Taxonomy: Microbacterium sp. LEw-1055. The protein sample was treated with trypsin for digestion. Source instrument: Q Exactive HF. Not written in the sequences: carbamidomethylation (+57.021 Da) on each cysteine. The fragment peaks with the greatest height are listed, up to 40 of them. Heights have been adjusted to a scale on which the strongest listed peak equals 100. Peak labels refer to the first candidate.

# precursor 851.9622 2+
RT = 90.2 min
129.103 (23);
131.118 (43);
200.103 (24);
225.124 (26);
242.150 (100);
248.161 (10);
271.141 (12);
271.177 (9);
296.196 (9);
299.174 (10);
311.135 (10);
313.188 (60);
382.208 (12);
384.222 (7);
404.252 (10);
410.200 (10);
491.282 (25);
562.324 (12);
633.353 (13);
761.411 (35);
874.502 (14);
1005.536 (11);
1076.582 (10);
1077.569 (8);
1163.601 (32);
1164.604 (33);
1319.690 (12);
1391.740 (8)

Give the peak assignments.
- y2+, 248.16
- y4+, 404.25
- y5+, 491.28
- y6+, 562.32
- y7+, 633.35
- y9+, 761.41
- y10+, 874.50
- y11+, 1005.54
- y12+, 1076.58
- y13+, 1163.60
- y15+, 1319.69
- b2+, 242.15
- b3+, 313.19
- b4+, 384.22
- y1-H2O+, 129.10
- b2-NH3+, 225.12
- int QA, 200.10
- int QAA, 271.14
- int AAGV, 299.17
- y13+ isotope, 1164.60

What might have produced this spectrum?
LQAAGVSAMIGAAASGVTK - 99%

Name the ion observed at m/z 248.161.
m/z 248.161, ion y2+, the last 2 residues (TK), charge 1+.

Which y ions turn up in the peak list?
y2, y4, y5, y6, y7, y9, y10, y11, y12, y13 and y15.